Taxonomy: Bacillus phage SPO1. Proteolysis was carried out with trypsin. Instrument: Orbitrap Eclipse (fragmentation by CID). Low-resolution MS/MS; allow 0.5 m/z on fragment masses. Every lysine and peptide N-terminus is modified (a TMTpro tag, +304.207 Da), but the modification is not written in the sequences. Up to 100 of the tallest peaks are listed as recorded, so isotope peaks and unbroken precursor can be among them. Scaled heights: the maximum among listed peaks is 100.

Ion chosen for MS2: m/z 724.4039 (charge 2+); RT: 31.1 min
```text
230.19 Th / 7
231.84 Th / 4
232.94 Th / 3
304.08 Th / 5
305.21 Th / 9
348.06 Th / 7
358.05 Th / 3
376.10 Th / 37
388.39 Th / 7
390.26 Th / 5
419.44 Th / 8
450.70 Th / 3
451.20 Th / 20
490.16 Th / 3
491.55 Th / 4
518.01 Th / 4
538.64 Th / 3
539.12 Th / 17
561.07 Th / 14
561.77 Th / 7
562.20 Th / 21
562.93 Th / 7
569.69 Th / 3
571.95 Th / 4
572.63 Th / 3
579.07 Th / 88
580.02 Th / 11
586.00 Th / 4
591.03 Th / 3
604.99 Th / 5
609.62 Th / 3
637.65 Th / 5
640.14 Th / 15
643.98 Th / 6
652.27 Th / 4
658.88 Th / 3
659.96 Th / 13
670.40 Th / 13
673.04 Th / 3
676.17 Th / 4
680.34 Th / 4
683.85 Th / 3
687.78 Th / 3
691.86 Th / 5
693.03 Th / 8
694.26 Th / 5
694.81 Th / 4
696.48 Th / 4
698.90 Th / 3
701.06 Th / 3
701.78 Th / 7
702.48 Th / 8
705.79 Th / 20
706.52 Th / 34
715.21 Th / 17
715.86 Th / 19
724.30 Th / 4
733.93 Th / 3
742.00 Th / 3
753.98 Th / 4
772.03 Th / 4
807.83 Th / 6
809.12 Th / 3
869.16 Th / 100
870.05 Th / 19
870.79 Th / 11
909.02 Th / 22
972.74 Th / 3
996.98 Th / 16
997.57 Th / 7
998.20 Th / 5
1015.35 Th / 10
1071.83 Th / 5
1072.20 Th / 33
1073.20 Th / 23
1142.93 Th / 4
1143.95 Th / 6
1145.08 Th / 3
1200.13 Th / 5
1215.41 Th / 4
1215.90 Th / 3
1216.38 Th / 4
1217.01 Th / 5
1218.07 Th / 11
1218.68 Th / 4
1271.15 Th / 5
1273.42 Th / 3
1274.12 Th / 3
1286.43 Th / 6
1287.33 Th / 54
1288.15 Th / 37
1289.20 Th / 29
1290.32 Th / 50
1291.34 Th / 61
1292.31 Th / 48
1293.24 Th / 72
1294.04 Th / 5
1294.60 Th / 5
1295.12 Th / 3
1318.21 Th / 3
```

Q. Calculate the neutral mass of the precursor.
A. 1446.793 Da, found by subtracting 1.00728 from the m/z and multiplying the difference by 2.

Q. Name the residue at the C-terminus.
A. Lysine (K).

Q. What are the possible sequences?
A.
* AYTNDQK | 95%

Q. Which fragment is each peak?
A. [(348.06, "a1"), (376.10, "b1"), (451.20, "y1"), (539.12, "b2"), (561.07, "y2-H2O"), (562.20, "y2-NH3"), (579.07, "y2"), (580.02, "y2 13C"), (640.14, "b3"), (676.17, "y3-H2O"), (715.21, "precursor-H2O²⁺"), (869.16, "b5"), (870.05, "b5 13C"), (909.02, "y5"), (1072.20, "y6"), (1073.20, "y6 13C")]

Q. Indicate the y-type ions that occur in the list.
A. y1, y2, y5 and y6.